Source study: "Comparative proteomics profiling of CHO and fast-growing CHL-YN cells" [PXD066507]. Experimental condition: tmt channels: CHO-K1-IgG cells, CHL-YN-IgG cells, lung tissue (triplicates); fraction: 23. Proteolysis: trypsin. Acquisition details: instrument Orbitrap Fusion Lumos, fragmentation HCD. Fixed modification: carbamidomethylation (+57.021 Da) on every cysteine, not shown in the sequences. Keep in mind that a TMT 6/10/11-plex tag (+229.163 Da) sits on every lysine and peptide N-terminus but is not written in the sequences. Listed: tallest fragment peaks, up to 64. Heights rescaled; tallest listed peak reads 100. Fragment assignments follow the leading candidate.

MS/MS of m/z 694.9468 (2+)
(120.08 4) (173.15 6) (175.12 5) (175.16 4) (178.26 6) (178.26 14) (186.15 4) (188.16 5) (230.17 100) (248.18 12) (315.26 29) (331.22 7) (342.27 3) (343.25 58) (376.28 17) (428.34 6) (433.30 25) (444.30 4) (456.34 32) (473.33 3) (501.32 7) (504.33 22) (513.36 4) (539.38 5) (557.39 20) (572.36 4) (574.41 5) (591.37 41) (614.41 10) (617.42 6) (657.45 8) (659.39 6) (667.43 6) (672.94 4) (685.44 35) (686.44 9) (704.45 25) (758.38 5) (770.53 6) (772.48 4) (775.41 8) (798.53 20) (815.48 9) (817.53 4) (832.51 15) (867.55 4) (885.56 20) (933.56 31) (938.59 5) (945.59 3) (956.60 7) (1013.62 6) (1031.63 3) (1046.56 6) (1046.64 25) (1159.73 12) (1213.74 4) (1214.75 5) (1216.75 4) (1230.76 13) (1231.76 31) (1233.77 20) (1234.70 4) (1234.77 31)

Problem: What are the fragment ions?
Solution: 376.28 -> y1, 433.30 -> y2, 504.33 -> y3, 591.37 -> y4, 704.45 -> y5, 832.51 -> y6, 933.56 -> y7, 1046.64 -> y8, 343.25 -> b1, 456.34 -> b2, 557.39 -> b3, 685.44 -> b4, 798.53 -> b5, 885.56 -> b6, 956.60 -> b7, 1013.62 -> b8, 815.48 -> y6-NH3, 539.38 -> b3-H2O, 667.43 -> b4-H2O, 867.55 -> b6-H2O, 938.59 -> b7-H2O, 315.26 -> a1, 428.34 -> a2, 657.45 -> a4, 770.53 -> a5, 686.44 -> precursor-NH3 2+, 230.17 -> intact tag

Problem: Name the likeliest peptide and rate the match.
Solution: LLTQLSAGK
Est. probability: 99%
Probably co-isolated: LGTLPPAFSTR (2+), giving 175.12 -> y1, 501.32 -> b3, 614.41 -> b4, 775.41 -> y7, 1046.56 -> y10